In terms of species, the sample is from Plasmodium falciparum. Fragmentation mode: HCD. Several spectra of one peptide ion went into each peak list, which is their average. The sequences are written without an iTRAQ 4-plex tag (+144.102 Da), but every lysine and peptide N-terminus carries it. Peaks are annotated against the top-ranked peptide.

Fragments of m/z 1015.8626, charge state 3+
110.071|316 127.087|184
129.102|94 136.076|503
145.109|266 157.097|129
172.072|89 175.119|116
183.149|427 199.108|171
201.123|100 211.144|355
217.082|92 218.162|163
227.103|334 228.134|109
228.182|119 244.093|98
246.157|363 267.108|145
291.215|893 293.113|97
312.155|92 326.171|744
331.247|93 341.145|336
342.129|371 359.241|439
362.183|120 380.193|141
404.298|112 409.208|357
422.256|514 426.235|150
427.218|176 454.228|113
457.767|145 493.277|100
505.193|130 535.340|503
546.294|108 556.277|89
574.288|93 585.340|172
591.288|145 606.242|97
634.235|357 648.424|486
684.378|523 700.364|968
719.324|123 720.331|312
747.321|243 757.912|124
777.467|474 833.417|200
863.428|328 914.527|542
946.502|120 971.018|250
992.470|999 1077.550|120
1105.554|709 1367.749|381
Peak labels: 291.215 [y1+ +K], 422.256 [y2+ +M], 535.340 [y3+ +L], 648.424 [y4+ +I], 777.467 [y5+ +E], 914.527 [y6+ +H], 457.767 [y6++], 1367.749 [y10+], 684.378 [y10++], 757.912 [y11++ +F], 971.018 [y15++], 246.157 [b1+ +T], 359.241 [b2+ +L], 585.340 [b4+ +PE], 700.364 [b5+ +D], 863.428 [b6+ +Y], 992.470 [b7+ +E], 1105.554 [b8+ +L], 218.162 [a1+], 331.247 [a2+], 1077.550 [a8+], 183.149 [int. LP-CO], 199.108 [int. PE-CO], 211.144 [int. LP], 217.082 [int. DT], 227.103 [int. PE], 228.134 [int. NI], 244.093 [int. EN], 267.108 [int. HE], 293.113 [int. YE], 326.171 [int. PLD], 341.145 [int. PEN], 342.129 [int. PED], 362.183 [int. IHE-H2O], 380.193 [int. IHE], 427.218 [int. PLDT], 454.228 [int. PENI], 493.277 [int. IHEI], 505.193 [int. PEDY], 574.288 [int. PLDTF], 591.288 [int. PENIH], 634.235 [int. PEDYE], 720.331 [int. PENIHE], 747.321 [int. PEDYEL], 110.071 [H immonium], 136.076 [Y immonium], 145.109 [cleaved tag]
Peptide matches: {"TLPEDYELPLDTFPENIHEILMK": 0.99}
Molecular formula: C134[13C]6H217N29[15N]2O42S; Calculated monoisotopic mass: 3044.5660 Da